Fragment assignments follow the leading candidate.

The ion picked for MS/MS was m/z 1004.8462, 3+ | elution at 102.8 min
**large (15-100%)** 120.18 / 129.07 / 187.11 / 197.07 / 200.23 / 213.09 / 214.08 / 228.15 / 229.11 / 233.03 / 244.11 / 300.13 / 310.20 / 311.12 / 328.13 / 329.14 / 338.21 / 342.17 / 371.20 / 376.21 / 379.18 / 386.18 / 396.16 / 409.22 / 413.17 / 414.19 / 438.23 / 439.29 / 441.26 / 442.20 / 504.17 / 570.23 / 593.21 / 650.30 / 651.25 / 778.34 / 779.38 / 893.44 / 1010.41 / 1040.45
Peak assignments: 438.23 y3 +YKK, 650.30 y5 +PD, 778.34 y6 +K, 893.44 y7 +D, 1040.45 y8 +F, 214.08 b2 +VN, 328.13 b3 +N, 441.26 b4 +I, 1010.41 b11, 129.07 y1-H2O, 197.07 b2-NH3, 310.20 b3-H2O, 311.12 b3-NH3, 300.13 a3, 413.17 a4, 120.18 imm. F, 651.25 y5 M+1, 779.38 y6 M+1
Interpretation: VNNIGEIAAAGADMFVAGSAIFDKPDYKK
Assignment confidence: very likely, 90%
Lower-ranked matches: none
Modified residues: none; Theoretical neutral mass: 3011.5063 Da; Precursor mass error: +3.5 ppm; Bond coverage: 9 of 28; Order taken from the database: V1-N2, G5-G11, A12-I21, P25-D26, Y27-K29

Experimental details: The sample analysed here came from Salmonella phage SPN3US. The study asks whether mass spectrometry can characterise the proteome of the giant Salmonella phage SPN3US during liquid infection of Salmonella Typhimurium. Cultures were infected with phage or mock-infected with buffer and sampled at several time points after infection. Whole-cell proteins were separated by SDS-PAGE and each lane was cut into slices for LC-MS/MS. Conditions of this sample: material: cells; medium: M9CA medium with glucose. Protease for the digest: trypsin. What were the spectra measured on? Orbitrap Fusion Lumos. Expect fragment mass errors of up to 0.5 m/z.